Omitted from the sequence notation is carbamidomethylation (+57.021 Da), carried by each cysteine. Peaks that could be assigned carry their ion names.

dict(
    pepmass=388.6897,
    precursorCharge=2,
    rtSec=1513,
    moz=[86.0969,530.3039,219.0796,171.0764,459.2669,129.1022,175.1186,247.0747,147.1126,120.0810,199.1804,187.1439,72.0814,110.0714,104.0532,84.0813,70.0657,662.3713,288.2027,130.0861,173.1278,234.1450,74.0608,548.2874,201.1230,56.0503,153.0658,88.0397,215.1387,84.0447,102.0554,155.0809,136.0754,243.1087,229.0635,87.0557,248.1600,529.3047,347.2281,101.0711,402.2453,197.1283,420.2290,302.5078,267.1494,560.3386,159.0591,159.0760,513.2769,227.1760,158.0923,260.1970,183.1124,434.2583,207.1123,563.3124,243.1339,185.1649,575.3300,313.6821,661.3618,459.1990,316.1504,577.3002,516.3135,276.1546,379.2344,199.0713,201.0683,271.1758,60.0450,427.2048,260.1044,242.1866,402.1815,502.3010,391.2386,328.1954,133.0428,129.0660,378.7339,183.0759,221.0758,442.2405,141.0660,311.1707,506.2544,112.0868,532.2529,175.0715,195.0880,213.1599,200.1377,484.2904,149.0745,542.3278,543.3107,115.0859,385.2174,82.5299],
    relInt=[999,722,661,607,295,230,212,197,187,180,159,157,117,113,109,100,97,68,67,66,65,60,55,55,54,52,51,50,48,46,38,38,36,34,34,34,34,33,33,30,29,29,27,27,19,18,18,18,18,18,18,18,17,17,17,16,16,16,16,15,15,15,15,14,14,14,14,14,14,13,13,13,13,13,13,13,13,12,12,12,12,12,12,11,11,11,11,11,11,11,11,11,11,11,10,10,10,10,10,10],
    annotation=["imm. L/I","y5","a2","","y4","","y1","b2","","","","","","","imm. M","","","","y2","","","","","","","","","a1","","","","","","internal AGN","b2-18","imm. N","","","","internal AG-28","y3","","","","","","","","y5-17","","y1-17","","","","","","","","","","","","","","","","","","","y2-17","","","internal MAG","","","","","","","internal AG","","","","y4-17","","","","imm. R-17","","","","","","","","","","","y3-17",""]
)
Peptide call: DMAGNLR (confident)
Modified residues: none
Elemental formula: C30H53N11O11S
Calculated mass: 775.3647 Da
Mass error: +0.2 ppm
Intensity explained: 50%
Backbone bonds with an ion: 5 of 6
Precursor neutral mass: 775.365 Da
Order taken from the database: D1-M2

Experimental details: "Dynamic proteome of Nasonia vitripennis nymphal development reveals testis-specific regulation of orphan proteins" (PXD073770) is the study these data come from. The sample was prepared from Nasonia vitripennis. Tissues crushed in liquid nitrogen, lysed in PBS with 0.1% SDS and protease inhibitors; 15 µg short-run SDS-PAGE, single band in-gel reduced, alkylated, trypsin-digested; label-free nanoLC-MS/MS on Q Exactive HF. The proteins underwent trypsin digestion. Recorded on Q Exactive HF.